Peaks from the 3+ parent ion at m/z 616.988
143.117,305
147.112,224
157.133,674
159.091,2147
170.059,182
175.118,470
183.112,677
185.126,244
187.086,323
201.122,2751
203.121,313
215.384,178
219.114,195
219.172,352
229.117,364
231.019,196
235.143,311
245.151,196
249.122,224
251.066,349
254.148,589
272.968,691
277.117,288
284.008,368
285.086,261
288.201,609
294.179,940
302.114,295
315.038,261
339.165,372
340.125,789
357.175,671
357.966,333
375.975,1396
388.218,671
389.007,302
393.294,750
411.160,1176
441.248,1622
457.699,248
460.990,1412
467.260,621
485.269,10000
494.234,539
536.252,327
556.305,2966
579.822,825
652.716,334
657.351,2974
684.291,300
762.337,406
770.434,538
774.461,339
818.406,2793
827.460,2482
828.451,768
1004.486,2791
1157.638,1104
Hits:
1. ENNAVYAFLGLTAPPGSK 0.99
Mods: none; Chemical formula: C84H129N21O26; Calculated monoisotopic mass: 1847.9418 Da; Share of listed intensity explained: 49%; Bond coverage: 9 of 17; Protein's organism: Homo sapiens; Measured neutral mass: 1847.942 Da; Order taken from the database: E1-Y6, F8-L9, P15-S17
Fragment annotation:
ion	m/z
y1	147.112
int(PPGS)	339.165
b3-H2O	340.125
y4	388.218
b4-H2O	411.160
y5-H2O	467.260
y5	485.269
y6	556.305
y12++	579.822
y7	657.351
b7	762.337
y8	770.434
y9	827.460
b9-H2O	1004.486

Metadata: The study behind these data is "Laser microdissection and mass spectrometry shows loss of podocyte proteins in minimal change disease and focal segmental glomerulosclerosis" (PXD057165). The sample was prepared from Homo sapiens. Conditions of this sample: material: kidney glomeruli (laser-microdissected, FFPE biopsy); clinical group: control (time zero kidney transplant). Cleaved with trypsin. Run on Q Exactive.